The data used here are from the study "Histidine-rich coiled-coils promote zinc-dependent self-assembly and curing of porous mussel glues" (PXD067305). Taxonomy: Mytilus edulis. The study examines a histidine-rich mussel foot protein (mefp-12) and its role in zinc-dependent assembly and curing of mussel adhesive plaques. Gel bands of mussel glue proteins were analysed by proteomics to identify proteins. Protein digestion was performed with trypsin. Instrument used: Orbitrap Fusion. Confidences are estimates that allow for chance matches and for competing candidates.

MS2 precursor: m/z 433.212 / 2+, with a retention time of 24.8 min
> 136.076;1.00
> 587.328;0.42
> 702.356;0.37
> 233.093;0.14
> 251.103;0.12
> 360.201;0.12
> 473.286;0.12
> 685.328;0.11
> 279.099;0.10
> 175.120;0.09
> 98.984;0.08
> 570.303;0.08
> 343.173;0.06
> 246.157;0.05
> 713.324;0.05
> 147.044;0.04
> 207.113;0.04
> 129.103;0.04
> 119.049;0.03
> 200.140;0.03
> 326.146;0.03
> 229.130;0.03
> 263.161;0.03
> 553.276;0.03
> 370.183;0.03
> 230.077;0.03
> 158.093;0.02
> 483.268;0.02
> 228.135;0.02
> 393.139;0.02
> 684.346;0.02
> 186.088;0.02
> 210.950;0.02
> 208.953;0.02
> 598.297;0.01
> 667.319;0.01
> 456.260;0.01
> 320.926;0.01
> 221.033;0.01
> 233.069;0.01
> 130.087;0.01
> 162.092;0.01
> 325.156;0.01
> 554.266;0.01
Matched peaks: immonium Y = 136.076; y(1)-NH3 = 158.093; y(1) = 175.120; int NA = 186.088; int NL-CO = 200.140; int NL = 228.135; y(2)-NH3 = 229.130; int DN = 230.077; y(2) = 246.157; a(2) = 251.103; b(2) = 279.099; y(3)-NH3 = 343.173; y(3) = 360.201; b(3) = 393.139; y(4)-NH3 = 456.260; y(4) = 473.286; y(5)-NH3 = 570.303; y(5) = 587.328; y(6)-H2O = 684.346; y(6)-NH3 = 685.328; y(6) = 702.356
Best match: YDNLNAR - 0.99
Modifications: none
Monoisotopic mass: 864.4090 Da
Share of listed intensity explained: 80%
Bond coverage: 6 of 6
Protein: Paramyosin (MEDL_24660, A0A8S3RM96)
Position in protein: 266-272
Precursor neutral mass: 864.409 Da
Order not fixed by the main ion series: none